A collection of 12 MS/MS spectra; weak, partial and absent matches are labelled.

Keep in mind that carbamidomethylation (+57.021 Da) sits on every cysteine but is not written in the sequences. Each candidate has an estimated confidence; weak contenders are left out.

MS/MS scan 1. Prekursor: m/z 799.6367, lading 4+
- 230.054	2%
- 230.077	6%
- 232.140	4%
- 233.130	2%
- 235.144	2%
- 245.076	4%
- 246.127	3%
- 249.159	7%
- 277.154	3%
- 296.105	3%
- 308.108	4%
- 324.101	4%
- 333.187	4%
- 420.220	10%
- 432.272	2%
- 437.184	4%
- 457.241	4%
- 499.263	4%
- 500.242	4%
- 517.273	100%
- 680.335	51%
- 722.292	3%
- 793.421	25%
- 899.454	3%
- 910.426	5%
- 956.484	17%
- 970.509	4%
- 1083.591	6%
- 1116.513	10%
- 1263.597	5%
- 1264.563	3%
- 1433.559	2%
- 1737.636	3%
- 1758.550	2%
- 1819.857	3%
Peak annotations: no ion series assigned
Peptide call: not identified

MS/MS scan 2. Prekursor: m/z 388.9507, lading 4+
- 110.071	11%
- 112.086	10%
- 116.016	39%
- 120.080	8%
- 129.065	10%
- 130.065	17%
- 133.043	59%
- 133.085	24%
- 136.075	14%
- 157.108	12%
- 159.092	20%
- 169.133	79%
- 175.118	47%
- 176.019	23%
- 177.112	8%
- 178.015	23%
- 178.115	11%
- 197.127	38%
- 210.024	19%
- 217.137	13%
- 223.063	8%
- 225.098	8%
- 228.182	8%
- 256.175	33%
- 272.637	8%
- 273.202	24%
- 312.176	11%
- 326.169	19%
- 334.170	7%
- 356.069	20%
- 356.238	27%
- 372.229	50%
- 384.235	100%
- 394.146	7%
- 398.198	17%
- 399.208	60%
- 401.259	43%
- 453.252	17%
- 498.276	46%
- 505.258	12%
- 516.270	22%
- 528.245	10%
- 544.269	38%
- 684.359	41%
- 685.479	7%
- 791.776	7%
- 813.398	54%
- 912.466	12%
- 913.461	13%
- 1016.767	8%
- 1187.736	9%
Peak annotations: y1 +R = 175.12; y2 +H = 312.18; y3 +S = 399.21; y4 +V = 498.28; y5 +W = 684.36; y6 +E = 813.40; y7 +V = 912.47; y8++ +P = 505.26; b2 +RV = 256.18; b3 +Q = 384.24; b4 +C = 544.27; b4++ = 272.64; y1-H2O = 157.11; y5-NH3++ = 334.17; y6-H2O++ = 398.20; b2-NH3++ = 120.08; a2 = 228.18; a3 = 356.24; a4 = 516.27; internal PV-CO = 169.13; internal PV = 197.13; internal SH = 225.10; internal PVE = 326.17; immonium H = 110.07; immonium R-NH3 = 112.09; immonium C(cam) = 133.04; immonium W = 159.09; y7 M+1 = 913.46
Peptide call: RVQCPVEWVSHR 99%
Monoisotopic mass: 1551.7729 Da | Intensity explained: 67% | Order taken from the database: R1-V2

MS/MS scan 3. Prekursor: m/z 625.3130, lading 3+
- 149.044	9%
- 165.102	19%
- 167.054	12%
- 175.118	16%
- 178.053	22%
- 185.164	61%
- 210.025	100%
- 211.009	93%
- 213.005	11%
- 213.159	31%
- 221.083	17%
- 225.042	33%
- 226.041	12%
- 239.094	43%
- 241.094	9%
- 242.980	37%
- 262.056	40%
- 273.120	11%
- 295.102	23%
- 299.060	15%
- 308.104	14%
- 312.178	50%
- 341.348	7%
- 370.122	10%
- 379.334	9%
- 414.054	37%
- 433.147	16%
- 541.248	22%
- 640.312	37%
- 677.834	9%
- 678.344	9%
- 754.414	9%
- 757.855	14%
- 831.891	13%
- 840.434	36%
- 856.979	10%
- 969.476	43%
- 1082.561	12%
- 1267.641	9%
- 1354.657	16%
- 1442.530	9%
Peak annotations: y1 +R = 175.12; y2 +H = 312.18; y4 +ND = 541.25; y5 +V = 640.31; y7 +SI = 840.43; y8 +E = 969.48; y9 +I = 1082.56; y11 +GQ = 1267.64; y12++ +S = 677.83; y13++ +C = 757.86; b2 +VL = 213.16; a2 = 185.16; internal SGQ = 273.12; internal CSGQ = 433.15; y12++ M+1 = 678.34
Peptide call: VLFCSGQIESIVNDHR 99%
Monoisotopic mass: 1872.9152 Da | Intensity explained: 37% | Order taken from the database: V1-L2, G6-Q7, S10-I11, N13-D14

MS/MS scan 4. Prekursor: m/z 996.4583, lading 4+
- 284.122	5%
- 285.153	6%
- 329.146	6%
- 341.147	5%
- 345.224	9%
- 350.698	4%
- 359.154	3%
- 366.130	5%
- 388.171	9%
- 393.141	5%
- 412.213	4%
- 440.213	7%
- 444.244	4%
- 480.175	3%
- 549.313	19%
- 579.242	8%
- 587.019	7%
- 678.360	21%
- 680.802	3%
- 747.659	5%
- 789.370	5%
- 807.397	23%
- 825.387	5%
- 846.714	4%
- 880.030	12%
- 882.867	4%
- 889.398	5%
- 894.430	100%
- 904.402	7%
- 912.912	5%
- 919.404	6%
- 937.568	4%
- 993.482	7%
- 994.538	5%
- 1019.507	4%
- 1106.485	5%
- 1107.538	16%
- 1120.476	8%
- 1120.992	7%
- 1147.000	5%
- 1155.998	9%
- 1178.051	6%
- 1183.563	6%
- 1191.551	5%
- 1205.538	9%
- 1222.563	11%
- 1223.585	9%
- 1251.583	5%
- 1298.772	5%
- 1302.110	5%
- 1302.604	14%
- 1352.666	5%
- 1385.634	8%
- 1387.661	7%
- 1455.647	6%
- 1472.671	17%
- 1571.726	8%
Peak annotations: no ion series assigned
Peptide call: unassigned

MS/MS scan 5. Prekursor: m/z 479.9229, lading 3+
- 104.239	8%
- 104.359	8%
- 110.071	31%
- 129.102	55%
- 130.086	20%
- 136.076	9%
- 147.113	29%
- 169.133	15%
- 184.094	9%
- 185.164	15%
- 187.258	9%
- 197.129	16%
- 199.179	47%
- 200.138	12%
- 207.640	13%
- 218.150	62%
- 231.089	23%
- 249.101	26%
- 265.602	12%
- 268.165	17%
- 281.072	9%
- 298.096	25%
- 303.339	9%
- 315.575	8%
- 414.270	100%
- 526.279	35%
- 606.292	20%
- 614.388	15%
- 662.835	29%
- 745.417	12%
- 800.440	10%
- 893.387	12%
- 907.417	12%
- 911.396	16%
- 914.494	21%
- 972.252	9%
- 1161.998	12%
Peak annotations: y1 +K = 147.11; y2 +A = 218.15; y4 +PV = 414.27; y4++ = 207.64; y6 +TV = 614.39; y8 +GE = 800.44; y9 +N = 914.49; y10++ +H = 526.28; y11++ +C = 606.29; y12++ +L = 662.84; y1-H2O = 129.10; y1-NH3 = 130.09; y2-H2O = 200.14; b8-H2O = 907.42; a2 = 199.18; internal VP-CO = 169.13; internal VP = 197.13; internal PVA = 268.17; internal CH = 298.10; immonium H = 110.07
Peptide call: ILCHNGETVPVAK 99%
Monoisotopic mass: 1436.7446 Da | Intensity explained: 74% | Order taken from the database: G6-E7, T8-V9, P10-V11

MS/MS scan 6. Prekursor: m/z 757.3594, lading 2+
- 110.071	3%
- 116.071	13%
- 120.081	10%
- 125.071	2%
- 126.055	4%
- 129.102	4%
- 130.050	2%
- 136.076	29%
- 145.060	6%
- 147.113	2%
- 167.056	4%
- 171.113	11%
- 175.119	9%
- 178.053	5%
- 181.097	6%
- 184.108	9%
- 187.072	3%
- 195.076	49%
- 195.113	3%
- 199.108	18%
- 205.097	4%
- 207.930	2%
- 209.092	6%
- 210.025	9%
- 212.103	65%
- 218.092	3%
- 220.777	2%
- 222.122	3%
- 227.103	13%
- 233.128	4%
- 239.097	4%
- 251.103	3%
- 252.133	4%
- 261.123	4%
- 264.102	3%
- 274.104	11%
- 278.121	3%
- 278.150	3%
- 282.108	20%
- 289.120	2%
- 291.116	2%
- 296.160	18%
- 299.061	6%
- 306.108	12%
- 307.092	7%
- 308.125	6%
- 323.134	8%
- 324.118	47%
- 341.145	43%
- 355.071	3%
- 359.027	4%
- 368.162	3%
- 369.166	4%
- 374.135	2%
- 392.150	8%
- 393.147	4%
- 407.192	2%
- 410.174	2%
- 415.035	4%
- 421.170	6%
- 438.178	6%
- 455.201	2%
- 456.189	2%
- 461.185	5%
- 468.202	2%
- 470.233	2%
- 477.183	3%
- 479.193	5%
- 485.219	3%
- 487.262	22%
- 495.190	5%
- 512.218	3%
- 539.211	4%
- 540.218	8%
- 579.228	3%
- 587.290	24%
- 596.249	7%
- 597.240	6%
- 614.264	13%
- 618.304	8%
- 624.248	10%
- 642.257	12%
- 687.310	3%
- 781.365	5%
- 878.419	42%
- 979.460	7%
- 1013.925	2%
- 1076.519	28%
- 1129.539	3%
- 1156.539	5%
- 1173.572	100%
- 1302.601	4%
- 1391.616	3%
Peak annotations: y1 +R = 175.12; y4 +PSQ = 487.26; y6 +FM[Oxidation] = 781.37; y7 +P = 878.42; y8 +T = 979.46; y9 +P = 1076.52; y10 +P = 1173.57; y10++ = 587.29; b2 +NP = 212.10; b3 +E = 341.15; y4-NH3 = 470.23; y10-NH3 = 1156.54; b2-NH3 = 195.08; b3-H2O = 323.13; b3-NH3 = 324.12; b4-NH3 = 421.17; a2 = 184.11; internal PT-CO = 171.11; internal PT-H2O = 181.10; internal PP = 195.11; internal PT = 199.11; internal PE-H2O = 209.09; internal PE = 227.10; internal PPT-H2O = 278.15; internal PPT = 296.16; internal FM[Oxidation]PS = 479.19; internal PPTPFM[Oxidation] = 687.31; immonium F = 120.08
Peptide call: NPEPPTPFM[Oxidation]PSQR 99%
Monoisotopic mass: 1512.7031 Da | Intensity explained: 62% | Order taken from the database: N1-P2, F8-M9, P10-Q12

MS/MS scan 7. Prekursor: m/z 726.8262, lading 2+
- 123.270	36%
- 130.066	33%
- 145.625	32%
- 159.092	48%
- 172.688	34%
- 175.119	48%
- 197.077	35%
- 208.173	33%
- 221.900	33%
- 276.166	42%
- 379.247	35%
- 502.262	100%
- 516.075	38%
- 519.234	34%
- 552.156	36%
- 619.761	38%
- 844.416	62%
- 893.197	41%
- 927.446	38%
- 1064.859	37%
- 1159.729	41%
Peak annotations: no ion series assigned
Peptide call: no confident match

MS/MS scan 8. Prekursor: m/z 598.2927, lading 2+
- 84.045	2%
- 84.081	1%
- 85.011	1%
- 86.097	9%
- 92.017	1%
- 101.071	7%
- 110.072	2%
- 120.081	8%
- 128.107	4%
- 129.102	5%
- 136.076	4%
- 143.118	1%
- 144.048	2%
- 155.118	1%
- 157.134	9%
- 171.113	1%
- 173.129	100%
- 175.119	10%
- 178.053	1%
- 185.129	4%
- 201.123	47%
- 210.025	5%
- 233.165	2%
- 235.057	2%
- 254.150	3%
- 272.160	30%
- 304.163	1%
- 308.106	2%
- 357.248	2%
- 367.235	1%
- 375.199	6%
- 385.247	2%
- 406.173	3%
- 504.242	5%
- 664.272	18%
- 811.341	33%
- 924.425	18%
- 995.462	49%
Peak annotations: y1 +R = 175.12; y2 +E = 304.16; y3 +A = 375.20; y4 +E = 504.24; y5 +C = 664.27; y6 +F = 811.34; y6++ = 406.17; y7 +L = 924.43; y8 +A = 995.46; b2 +TV = 201.12; b3 +A = 272.16; b4 +L = 385.25; b3-H2O = 254.15; b4-H2O = 367.24; a2 = 173.13; a4 = 357.25; internal VA-CO = 143.12; internal AL-CO = 157.13; internal VA = 171.11; internal AL = 185.13; internal FC = 308.11; immonium E-H2O = 84.05; immonium L/I = 86.10; immonium F = 120.08
Peptide call: TVALFCEAER 99%
Monoisotopic mass: 1194.5703 Da | Intensity explained: 90% | Order taken from the database: T1-V2

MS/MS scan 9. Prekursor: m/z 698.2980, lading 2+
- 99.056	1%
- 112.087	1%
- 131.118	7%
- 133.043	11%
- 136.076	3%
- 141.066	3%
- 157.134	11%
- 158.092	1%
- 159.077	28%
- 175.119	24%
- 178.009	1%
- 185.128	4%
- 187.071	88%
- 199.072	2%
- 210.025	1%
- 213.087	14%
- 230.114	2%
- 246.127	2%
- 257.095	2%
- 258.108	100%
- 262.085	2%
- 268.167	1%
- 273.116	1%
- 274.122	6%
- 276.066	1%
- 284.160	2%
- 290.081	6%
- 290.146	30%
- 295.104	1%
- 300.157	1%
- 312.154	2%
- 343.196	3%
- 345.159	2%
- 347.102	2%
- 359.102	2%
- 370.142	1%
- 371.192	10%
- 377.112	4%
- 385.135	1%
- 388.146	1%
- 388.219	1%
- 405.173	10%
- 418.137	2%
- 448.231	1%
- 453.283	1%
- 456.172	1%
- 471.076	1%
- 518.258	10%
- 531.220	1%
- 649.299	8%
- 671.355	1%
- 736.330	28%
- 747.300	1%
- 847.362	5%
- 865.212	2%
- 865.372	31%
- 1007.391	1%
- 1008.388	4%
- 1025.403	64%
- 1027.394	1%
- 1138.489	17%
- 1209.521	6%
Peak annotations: y1 +R = 175.12; y2 +D = 290.15; y3 +D = 405.17; y4 +L = 518.26; y6 +AM[Oxidation] = 736.33; y7 +E = 865.37; y8 +C = 1025.40; y9 +L = 1138.49; y10 +A = 1209.52; b2 +DA = 187.07; b3 +A = 258.11; b4 +L = 371.19; b5 +C = 531.22; y1-NH3 = 158.09; y2-NH3 = 273.12; y3-NH3 = 388.15; y7-H2O = 847.36; y8-H2O = 1007.39; a2 = 159.08; a3 = 230.11; a4 = 343.20; internal AL-CO = 157.13; internal AL = 185.13; internal LC-CO = 246.13; internal CE-CO = 262.09; internal LC = 274.12; internal CE = 290.08; internal ALC = 345.16; immonium R-NH3 = 112.09; immonium C(cam) = 133.04
Peptide call: DAALCEAM[Oxidation]LDDR 99%
Monoisotopic mass: 1394.5806 Da | Intensity explained: 87% | Order taken from the database: D1-A2, A7-M8

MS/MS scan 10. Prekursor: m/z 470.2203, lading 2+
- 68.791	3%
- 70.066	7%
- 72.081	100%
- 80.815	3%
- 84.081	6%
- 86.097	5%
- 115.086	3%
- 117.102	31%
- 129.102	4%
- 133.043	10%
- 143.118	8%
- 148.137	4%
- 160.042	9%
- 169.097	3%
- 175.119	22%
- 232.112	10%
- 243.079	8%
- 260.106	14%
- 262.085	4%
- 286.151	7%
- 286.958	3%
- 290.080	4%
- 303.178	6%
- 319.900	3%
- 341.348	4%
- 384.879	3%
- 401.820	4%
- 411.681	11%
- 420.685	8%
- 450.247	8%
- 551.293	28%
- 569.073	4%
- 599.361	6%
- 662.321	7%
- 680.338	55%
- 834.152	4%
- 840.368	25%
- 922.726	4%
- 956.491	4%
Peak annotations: y1 +R = 175.12; y2 +Q = 303.18; y3 +F = 450.25; y4 +T = 551.29; y5 +E = 680.34; y6 +C = 840.37; y6++ = 420.69; b2 +VC = 260.11; y2-NH3 = 286.15; y5-H2O = 662.32; y6-H2O++ = 411.68; a2 = 232.11; internal CE-CO = 262.09; internal CE = 290.08; immonium V = 72.08; immonium C(cam) = 133.04
Peptide call: VCETFQR 99%
Monoisotopic mass: 938.4280 Da | Intensity explained: 70% | Order taken from the database: none

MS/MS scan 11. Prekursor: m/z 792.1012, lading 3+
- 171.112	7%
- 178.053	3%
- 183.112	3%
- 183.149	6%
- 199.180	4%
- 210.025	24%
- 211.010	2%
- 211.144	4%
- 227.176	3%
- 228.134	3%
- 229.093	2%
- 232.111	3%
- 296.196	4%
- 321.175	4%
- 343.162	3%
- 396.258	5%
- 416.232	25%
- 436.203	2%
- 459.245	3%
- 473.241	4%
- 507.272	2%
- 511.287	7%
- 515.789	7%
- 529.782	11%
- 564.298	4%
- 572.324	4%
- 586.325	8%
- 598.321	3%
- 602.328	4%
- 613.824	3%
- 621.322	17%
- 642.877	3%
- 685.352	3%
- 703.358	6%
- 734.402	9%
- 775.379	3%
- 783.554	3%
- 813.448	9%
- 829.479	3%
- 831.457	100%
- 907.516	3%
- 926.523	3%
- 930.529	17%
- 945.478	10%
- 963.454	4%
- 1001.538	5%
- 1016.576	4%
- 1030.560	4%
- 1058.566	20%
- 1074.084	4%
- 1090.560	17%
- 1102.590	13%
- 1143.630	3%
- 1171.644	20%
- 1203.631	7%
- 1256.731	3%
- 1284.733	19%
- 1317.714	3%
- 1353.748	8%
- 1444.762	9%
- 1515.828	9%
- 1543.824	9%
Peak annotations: y3 +SSK = 321.18; y4 +D = 436.20; y5 +K = 564.30; y6 +G = 621.32; y7 +L = 734.40; y8 +P = 831.46; y8++ = 416.23; y9 +V = 930.53; y10 +C = 1090.56; y11 +L = 1203.63; y11++ = 602.33; y16++ = 907.52; y18++ +AF = 1016.58; y19++ +D = 1074.08; y20++ +G = 1102.59; b2 +GL = 171.11; b3 +G = 228.13; b4 +D = 343.16; b9 = 945.48; b9++ = 473.24; b10 +L = 1058.57; b10++ = 529.78; b11 +L = 1171.64; b11++ = 586.33; b12 +L = 1284.73; b12++ = 642.88; b13 +C = 1444.76; b14 +V = 1543.82; y8-H2O = 813.45; a10 = 1030.56; a12 = 1256.73; a14 = 1515.83; internal PL-CO = 183.15; internal LL-CO = 199.18; internal PL = 211.14; internal LL = 227.18; internal PLGK = 396.26; internal PLGKD = 511.29; internal PLGKDS = 598.32
Peptide call: GLGDAFDRLLLLCVPLGKDSSK 99%
Monoisotopic mass: 2373.2726 Da | Intensity explained: 80% | Order taken from the database: G1-L2, A5-F6, D7-L9, S20-K22

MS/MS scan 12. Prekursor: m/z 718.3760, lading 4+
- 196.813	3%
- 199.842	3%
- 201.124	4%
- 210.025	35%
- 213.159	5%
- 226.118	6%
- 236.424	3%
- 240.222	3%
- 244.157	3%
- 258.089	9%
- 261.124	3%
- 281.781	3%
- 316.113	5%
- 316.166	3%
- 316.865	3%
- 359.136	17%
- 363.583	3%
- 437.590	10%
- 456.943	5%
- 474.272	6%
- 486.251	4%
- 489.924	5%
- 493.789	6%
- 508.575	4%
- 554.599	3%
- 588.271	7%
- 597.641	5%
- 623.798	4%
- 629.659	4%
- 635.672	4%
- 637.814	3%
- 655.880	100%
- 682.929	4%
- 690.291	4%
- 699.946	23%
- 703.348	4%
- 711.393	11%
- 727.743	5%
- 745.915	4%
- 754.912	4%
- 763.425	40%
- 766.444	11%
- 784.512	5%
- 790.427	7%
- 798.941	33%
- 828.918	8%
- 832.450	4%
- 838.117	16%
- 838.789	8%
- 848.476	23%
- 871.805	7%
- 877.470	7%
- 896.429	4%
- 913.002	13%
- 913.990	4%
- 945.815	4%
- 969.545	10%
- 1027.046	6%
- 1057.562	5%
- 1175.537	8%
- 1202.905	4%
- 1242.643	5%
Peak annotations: no ion series assigned
Peptide call: no reliable match

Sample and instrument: The study covers Leishmania tarentolae and Trypanosoma cruzi cruzi. The mass spectrometer used for acquisition was Q Exactive.